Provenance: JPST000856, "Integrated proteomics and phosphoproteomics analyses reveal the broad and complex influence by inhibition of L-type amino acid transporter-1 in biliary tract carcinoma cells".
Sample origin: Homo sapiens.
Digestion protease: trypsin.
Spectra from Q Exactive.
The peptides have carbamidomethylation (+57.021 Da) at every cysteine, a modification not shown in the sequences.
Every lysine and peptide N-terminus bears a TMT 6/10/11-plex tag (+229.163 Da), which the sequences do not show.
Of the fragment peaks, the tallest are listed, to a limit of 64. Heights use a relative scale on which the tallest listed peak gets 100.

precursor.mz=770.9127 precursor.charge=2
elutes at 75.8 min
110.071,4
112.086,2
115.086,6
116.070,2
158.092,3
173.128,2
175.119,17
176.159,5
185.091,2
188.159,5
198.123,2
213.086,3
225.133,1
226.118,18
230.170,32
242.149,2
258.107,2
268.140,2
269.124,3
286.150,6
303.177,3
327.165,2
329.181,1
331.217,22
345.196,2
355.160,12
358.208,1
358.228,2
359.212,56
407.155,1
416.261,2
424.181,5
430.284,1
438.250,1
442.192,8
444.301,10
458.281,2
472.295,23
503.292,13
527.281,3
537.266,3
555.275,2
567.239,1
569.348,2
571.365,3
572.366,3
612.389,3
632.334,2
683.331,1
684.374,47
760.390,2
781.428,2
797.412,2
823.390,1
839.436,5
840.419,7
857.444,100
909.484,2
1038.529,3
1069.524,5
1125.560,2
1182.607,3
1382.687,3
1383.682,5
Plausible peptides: {"ELPDPQESIQR": "99%"}
Modified residues: only the fixed ones
Calculated mass: 1539.8096 Da
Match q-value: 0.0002
From protein: Serotransferrin (TF, Q29443)
Location: 156-166
Protein's organism: Bos taurus
Order not shown by the fragments: none
Fragment annotation:
- Imm-R-NH3, 112.09
- y1-NH3, 158.09
- y1, 175.12
- int. PD-CO, 185.09
- int. PQ-CO, 198.12
- int. PD, 213.09
- int. PQ, 226.12
- intact tag, 230.17
- int. IQ, 242.15
- int. QE, 258.11
- y2-NH3, 286.15
- y2, 303.18
- int. SIQ, 329.18
- a1, 331.22
- int. PQE, 355.16
- b1, 359.21
- y3, 416.26
- int. PQES, 442.19
- a2, 444.30
- b2, 472.30
- y4, 503.29
- int. PQESI, 555.28
- int. PDPQE, 567.24
- b3, 569.35
- y5, 632.33
- int. PQESIQ, 683.33
- b4, 684.37
- y6, 760.39
- b5, 781.43
- y7-H2O, 839.44
- y7-NH3, 840.42
- y7, 857.44
- b6, 909.48
- b7, 1038.53
- y9, 1069.52
- b8, 1125.56
- y10, 1182.61